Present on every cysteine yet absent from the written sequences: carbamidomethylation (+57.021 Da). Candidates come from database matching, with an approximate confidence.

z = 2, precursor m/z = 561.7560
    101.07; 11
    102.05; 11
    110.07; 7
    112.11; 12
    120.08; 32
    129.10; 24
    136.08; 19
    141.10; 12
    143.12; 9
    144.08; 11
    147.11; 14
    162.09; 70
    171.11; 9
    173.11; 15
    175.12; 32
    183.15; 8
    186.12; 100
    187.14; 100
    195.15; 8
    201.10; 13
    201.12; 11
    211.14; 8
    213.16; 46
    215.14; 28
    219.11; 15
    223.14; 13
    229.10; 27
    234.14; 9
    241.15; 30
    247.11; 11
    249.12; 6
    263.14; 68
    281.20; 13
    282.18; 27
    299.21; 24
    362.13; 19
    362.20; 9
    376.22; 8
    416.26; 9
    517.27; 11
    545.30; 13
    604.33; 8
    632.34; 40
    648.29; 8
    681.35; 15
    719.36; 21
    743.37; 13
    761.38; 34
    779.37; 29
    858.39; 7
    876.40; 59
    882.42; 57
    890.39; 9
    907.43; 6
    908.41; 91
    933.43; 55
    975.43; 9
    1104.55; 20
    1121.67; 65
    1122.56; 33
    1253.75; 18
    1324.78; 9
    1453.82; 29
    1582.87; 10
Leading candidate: [+42.0106]-FGDESEQLR
Match probability: 80%
Observed mass: 1121.497 Da
Interpreted peaks:
    101.07; 11 imm(Q)
    102.05; 11 imm(E)
    110.07; 7 n/a
    112.11; 12 n/a
    120.08; 32 imm(F)
    129.10; 24 n/a
    136.08; 19 n/a
    141.10; 12 n/a
    143.12; 9 n/a
    144.08; 11 n/a
    147.11; 14 n/a
    162.09; 70 a1
    171.11; 9 n/a
    173.11; 15 n/a
    175.12; 32 y1
    183.15; 8 n/a
    186.12; 100 n/a
    187.14; 100 n/a
    195.15; 8 n/a
    201.10; 13 n/a
    201.12; 11 n/a
    211.14; 8 n/a
    213.16; 46 n/a
    215.14; 28 n/a
    219.11; 15 a2
    223.14; 13 n/a
    229.10; 27 b2-18
    234.14; 9 n/a
    241.15; 30 n/a
    247.11; 11 b2
    249.12; 6 n/a
    263.14; 68 n/a
    281.20; 13 n/a
    282.18; 27 n/a
    299.21; 24 n/a
    362.13; 19 b3
    362.20; 9 n/a
    376.22; 8 n/a
    416.26; 9 y3
    517.27; 11 n/a
    545.30; 13 y4
    604.33; 8 n/a
    632.34; 40 y5
    648.29; 8 n/a
    681.35; 15 n/a
    719.36; 21 n/a
    743.37; 13 y6-18
    761.38; 34 y6
    779.37; 29 n/a
    858.39; 7 y7-18
    876.40; 59 y7
    882.42; 57 n/a
    890.39; 9 n/a
    907.43; 6 n/a
    908.41; 91 n/a
    933.43; 55 y8
    975.43; 9 n/a
    1104.55; 20 n/a
    1121.67; 65 n/a
    1122.56; 33 n/a
    1253.75; 18 n/a
    1324.78; 9 n/a
    1453.82; 29 n/a
    1582.87; 10 n/a

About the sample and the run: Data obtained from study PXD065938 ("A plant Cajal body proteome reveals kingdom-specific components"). Origin (species): Nicotiana benthamiana. The peptides result from digestion with trypsin. Charge deconvolution was applied to those fragments whose charge was readable.